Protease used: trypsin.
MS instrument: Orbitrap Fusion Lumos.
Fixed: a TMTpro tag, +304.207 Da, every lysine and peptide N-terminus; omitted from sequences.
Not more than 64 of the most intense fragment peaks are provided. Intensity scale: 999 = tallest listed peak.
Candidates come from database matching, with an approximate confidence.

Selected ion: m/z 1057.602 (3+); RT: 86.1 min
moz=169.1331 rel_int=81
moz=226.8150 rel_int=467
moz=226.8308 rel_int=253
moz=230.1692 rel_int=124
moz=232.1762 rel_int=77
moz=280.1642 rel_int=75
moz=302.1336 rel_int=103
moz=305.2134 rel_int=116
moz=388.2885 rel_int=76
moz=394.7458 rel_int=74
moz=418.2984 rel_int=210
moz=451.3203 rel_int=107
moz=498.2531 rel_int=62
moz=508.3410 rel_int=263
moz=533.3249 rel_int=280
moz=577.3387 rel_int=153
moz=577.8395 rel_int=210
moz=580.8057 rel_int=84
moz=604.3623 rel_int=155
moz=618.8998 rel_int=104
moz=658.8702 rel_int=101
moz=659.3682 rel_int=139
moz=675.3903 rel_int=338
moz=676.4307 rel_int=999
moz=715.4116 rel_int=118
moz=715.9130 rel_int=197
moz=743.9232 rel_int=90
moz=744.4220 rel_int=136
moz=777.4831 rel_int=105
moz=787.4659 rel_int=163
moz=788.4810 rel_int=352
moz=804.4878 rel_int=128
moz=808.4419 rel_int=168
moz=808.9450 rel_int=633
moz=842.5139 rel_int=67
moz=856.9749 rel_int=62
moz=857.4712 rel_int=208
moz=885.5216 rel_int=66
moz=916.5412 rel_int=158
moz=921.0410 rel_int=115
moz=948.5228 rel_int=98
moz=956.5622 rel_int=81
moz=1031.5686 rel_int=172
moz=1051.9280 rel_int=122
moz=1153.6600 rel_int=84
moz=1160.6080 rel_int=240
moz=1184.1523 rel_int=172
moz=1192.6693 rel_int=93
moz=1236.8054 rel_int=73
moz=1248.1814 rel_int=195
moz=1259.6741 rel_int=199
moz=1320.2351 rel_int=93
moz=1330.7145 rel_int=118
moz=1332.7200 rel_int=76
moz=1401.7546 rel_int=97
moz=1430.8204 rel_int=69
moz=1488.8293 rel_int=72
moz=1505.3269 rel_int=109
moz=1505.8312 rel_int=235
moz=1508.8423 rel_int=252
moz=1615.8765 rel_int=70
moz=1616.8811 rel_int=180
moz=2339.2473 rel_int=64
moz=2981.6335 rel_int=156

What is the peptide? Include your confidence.
LDAALQDEVAASEGFLKQPAGK (very strong)

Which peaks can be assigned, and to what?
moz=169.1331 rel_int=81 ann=?
moz=226.8150 rel_int=467 ann=?
moz=226.8308 rel_int=253 ann=?
moz=230.1692 rel_int=124 ann=?
moz=232.1762 rel_int=77 ann=?
moz=280.1642 rel_int=75 ann=?
moz=302.1336 rel_int=103 ann=?
moz=305.2134 rel_int=116 ann=intact tag
moz=388.2885 rel_int=76 ann=?
moz=394.7458 rel_int=74 ann=?
moz=418.2984 rel_int=210 ann=b1
moz=451.3203 rel_int=107 ann=y1
moz=498.2531 rel_int=62 ann=?
moz=508.3410 rel_int=263 ann=y2
moz=533.3249 rel_int=280 ann=b2
moz=577.3387 rel_int=153 ann=?
moz=577.8395 rel_int=210 ann=?
moz=580.8057 rel_int=84 ann=?
moz=604.3623 rel_int=155 ann=b3
moz=618.8998 rel_int=104 ann=y6²⁺
moz=658.8702 rel_int=101 ann=?
moz=659.3682 rel_int=139 ann=?
moz=675.3903 rel_int=338 ann=?
moz=676.4307 rel_int=999 ann=y4
moz=715.4116 rel_int=118 ann=?
moz=715.9130 rel_int=197 ann=?
moz=743.9232 rel_int=90 ann=?
moz=744.4220 rel_int=136 ann=?
moz=777.4831 rel_int=105 ann=y9²⁺
moz=787.4659 rel_int=163 ann=y5-NH3
moz=788.4810 rel_int=352 ann=b5
moz=804.4878 rel_int=128 ann=y5
moz=808.4419 rel_int=168 ann=?
moz=808.9450 rel_int=633 ann=?
moz=842.5139 rel_int=67 ann=?
moz=856.9749 rel_int=62 ann=?
moz=857.4712 rel_int=208 ann=?
moz=885.5216 rel_int=66 ann=y11²⁺
moz=916.5412 rel_int=158 ann=b6
moz=921.0410 rel_int=115 ann=y12²⁺
moz=948.5228 rel_int=98 ann=?
moz=956.5622 rel_int=81 ann=y13²⁺
moz=1031.5686 rel_int=172 ann=b7
moz=1051.9280 rel_int=122 ann=precursor-NH3³⁺
moz=1153.6600 rel_int=84 ann=?
moz=1160.6080 rel_int=240 ann=b8
moz=1184.1523 rel_int=172 ann=b17²⁺
moz=1192.6693 rel_int=93 ann=?
moz=1236.8054 rel_int=73 ann=?
moz=1248.1814 rel_int=195 ann=b18²⁺
moz=1259.6741 rel_int=199 ann=b9
moz=1320.2351 rel_int=93 ann=?
moz=1330.7145 rel_int=118 ann=b10
moz=1332.7200 rel_int=76 ann=?
moz=1401.7546 rel_int=97 ann=b11
moz=1430.8204 rel_int=69 ann=?
moz=1488.8293 rel_int=72 ann=?
moz=1505.3269 rel_int=109 ann=?
moz=1505.8312 rel_int=235 ann=?
moz=1508.8423 rel_int=252 ann=?
moz=1615.8765 rel_int=70 ann=?
moz=1616.8811 rel_int=180 ann=?
moz=2339.2473 rel_int=64 ann=?
moz=2981.6335 rel_int=156 ann=?

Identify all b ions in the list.
b1, b2, b3, b5, b6, b7, b8, b9, b10, b11, b17 and b18.